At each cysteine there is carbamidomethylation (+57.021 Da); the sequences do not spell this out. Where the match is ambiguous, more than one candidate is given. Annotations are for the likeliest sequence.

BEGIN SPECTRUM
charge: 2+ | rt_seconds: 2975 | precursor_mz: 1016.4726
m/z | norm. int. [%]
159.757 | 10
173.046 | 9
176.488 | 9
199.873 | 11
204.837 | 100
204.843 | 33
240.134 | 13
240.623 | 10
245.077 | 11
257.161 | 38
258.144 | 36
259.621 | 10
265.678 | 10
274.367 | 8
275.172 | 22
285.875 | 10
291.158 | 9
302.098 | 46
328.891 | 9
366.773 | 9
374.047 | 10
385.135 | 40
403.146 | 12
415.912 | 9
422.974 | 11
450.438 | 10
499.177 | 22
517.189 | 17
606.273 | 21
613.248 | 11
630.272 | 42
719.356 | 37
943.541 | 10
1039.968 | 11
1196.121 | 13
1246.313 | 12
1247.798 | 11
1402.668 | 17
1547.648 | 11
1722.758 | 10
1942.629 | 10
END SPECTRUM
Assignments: y2+ 275.172 | y5+ 606.273 | y6+ 719.356 | y12+ 1402.668 | b2+ 245.077 | b3+ 302.098 | b4+ 403.146 | b5+ 517.189 | b6+ 630.272 | y2-H2O+ 257.161 | y2-NH3+ 258.144 | b4-H2O+ 385.135 | b5-H2O+ 499.177 | b6-NH3+ 613.248
Possible identities: {"(ac)-SDGTNLEEKPAELSEDQK": "strong, 90%"}
Theoretical neutral mass: 2030.9280 Da; Share of listed intensity explained: 49%

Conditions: Enzymatic digestion was performed using trypsin. The measurements were made on Q Exactive.